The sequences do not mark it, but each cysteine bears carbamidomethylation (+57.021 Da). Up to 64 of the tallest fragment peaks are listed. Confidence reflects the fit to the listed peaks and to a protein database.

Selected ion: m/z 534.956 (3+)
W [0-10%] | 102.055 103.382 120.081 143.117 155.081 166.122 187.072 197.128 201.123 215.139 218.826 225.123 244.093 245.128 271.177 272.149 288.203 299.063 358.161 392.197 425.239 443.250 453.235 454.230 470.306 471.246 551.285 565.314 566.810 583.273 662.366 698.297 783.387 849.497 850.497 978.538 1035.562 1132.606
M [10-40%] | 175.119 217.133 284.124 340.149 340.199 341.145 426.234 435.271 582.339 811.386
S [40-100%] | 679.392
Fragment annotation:
- 102.06: a1
- 120.08: imm F
- 155.08: internal-PG
- 175.12: y1
- 187.07: internal-GQ[Deamidated]
- 215.14: a2
- 217.13: internal-PF-CO
- 225.12: b2-H2O
- 244.09: internal-GQ[Deamidated]G
- 245.13: internal-PF
- 271.18: y2-NH3
- 284.12: internal-PGQ[Deamidated]
- 288.20: y2
- 340.15: b3-H2O
- 340.20: y5++
- 341.15: internal-PGQ[Deamidated]G
- 358.16: b3
- 392.20: internal-PFF
- 435.27: y3
- 443.25: a4
- 453.24: b4-H2O
- 454.23: internal-PGQ[Deamidated]GL
- 471.25: b4
- 551.29: internal-PGQ[Deamidated]GLP
- 565.31: y4-NH3
- 566.81: y10++
- 582.34: y4
- 662.37: y5-NH3
- 679.39: y5
- 783.39: a8
- 811.39: b8
- 849.50: y7
- 850.50: y7 M+1
- 978.54: y8
- 1035.56: y9
- 1132.61: y10
Hits: {"EIDIPGQ[Deamidated]GLPFFLR": "confident"}
Mods: deamidation on Q7
Molecular formula: C76H115N17O21
Calculated monoisotopic mass: 1601.8453 Da
Intensity explained: 89%
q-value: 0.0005
Protein match: Mucin-4 (MUC4, A0A2B4RR96)
Residues: 2139-2152

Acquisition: Enzyme used for proteolysis: trypsin. The measurements were made on Q Exactive HF.